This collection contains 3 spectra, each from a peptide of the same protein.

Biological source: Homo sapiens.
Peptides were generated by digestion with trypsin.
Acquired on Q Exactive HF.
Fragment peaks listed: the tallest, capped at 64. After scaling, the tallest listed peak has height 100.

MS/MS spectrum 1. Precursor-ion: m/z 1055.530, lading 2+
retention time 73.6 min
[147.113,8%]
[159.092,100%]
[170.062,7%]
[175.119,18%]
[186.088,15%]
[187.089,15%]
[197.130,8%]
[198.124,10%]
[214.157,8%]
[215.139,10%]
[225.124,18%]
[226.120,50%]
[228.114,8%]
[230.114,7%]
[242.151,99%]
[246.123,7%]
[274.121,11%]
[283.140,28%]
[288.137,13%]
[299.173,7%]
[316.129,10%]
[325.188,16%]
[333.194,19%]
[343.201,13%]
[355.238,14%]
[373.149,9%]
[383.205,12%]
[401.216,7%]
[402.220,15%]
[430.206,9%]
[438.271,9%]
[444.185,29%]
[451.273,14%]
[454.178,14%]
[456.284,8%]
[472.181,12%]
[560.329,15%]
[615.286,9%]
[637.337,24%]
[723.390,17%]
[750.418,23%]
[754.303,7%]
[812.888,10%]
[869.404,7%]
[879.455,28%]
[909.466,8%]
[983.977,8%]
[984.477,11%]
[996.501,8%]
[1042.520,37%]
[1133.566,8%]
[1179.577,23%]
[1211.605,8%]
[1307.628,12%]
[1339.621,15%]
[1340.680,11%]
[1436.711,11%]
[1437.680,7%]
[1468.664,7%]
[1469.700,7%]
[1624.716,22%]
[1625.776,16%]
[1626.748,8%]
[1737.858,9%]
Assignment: IQLTWEGASQSWYNLWK
Confidence: probable
Peak assignments:
- y1, 147.113
- imm. W, 159.092
- a2, 214.157
- b2-NH3, 225.124
- b2, 242.151
- internal-QLT-H2O, 325.188
- y2, 333.194
- internal-QLT, 343.201
- b3, 355.238
- b4-H2O, 438.271
- b4, 456.284
- y4, 560.329
- y5, 723.390
- y14-H2O++, 869.404
- y6, 909.466
- y7, 996.501
- y9, 1211.605
- y11, 1339.621
- y12, 1468.664

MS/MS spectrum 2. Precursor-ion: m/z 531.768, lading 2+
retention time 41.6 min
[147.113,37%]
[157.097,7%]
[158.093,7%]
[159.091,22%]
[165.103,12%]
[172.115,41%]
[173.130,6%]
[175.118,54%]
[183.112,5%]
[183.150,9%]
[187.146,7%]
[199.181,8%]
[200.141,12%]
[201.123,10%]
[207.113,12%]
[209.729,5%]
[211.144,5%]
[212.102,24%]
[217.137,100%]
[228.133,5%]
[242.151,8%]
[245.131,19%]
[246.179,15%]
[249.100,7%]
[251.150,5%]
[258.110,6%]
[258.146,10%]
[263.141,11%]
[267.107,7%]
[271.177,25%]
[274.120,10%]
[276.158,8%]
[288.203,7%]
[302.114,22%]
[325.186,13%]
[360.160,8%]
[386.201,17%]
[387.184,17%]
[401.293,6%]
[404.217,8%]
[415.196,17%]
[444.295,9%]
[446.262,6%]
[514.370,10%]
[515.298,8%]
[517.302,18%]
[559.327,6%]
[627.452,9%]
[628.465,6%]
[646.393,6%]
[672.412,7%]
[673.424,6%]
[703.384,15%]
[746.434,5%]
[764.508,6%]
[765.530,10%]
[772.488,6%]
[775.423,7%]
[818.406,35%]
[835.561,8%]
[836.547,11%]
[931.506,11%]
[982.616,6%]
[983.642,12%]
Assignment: MLDWLQEK
Confidence: secure
Peak assignments:
- y1, 147.113
- imm. W, 159.091
- a2, 217.137
- b2, 245.131
- y2-H2O, 258.146
- y2, 276.158
- b3, 360.160
- y3-H2O, 386.201
- y3-NH3, 387.184
- y3, 404.217
- y4, 517.302
- y5, 703.384
- y6, 818.406
- y7, 931.506

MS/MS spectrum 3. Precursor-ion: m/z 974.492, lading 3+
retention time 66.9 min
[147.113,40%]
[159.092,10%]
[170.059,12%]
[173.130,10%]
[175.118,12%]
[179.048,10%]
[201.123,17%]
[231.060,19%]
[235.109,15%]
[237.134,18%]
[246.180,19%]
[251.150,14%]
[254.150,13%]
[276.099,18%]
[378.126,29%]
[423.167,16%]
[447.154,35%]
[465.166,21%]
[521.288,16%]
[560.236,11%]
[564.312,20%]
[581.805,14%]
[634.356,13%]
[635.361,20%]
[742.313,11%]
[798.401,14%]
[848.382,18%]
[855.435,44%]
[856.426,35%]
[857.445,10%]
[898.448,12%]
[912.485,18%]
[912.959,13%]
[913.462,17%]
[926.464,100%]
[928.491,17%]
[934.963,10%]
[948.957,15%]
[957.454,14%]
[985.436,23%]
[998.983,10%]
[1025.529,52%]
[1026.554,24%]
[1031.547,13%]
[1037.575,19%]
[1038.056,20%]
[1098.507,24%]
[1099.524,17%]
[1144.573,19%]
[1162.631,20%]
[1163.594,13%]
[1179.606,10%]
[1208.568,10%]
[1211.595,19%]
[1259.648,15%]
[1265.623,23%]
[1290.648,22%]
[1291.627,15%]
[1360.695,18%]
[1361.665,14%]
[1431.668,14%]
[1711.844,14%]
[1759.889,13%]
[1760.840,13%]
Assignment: DDFSLGNVHLIGYSLGAHVAGYAGNFVK
Confidence: secure
Peak assignments:
- y1, 147.113
- internal-SL, 201.123
- b2, 231.060
- internal-FS, 235.109
- internal-VH, 237.134
- y2, 246.180
- internal-HL, 251.150
- y4++, 254.150
- b3, 378.126
- b4-H2O, 447.154
- b4, 465.166
- b5-H2O, 560.236
- y5, 564.312
- y11++, 581.805
- y6, 635.361
- y7, 798.401
- b8, 848.382
- y8, 855.435
- y18++, 912.485
- y9, 926.464
- b18++, 948.957
- b9, 985.436
- y10, 1025.529
- b10, 1098.507
- y23-H2O++, 1163.594
- b11, 1211.595
- y13, 1290.648
- b13, 1431.668
- b17, 1759.889

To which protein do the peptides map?
Endothelial lipase (LIPG, Q9Y5X9).

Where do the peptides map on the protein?
MLDWLQEK (148-155), DDFSLGNVHLIGYSLGAHVAGYAGNFVK (156-183), IQLTWEGASQSWYNLWK (412-428).

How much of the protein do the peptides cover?
53 of its 500 residues (11%).